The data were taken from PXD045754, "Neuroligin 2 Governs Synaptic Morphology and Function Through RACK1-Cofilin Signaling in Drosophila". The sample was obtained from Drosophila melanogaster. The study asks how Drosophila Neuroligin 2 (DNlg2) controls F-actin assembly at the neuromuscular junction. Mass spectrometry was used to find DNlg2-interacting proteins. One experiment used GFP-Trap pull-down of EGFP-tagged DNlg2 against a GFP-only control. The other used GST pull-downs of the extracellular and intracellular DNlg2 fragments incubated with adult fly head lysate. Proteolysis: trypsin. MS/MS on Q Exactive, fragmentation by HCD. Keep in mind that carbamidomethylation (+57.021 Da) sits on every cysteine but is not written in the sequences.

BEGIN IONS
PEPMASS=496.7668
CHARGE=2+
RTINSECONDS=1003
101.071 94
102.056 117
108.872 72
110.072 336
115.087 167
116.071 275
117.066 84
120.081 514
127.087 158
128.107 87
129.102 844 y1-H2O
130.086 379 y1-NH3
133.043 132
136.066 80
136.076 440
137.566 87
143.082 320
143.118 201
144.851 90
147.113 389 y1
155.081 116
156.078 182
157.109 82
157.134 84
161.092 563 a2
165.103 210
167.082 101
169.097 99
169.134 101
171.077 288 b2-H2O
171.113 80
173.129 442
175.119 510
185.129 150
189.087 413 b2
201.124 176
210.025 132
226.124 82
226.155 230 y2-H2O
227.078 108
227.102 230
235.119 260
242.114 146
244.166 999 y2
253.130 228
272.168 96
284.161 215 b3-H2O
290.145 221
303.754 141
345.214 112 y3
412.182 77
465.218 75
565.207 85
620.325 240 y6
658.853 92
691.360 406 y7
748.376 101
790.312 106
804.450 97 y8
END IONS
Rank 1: TSIASTSTPK (confidence 0.99)
Modified residues: none
Formula: C41H73N11O17
Monoisotopic mass: 991.5186 Da
Error: +0.5 ppm
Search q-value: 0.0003
Protein: Protein TAPT1 homolog (CG7218, Q9VED0)
Location: 547-556
Protein's organism: Drosophila melanogaster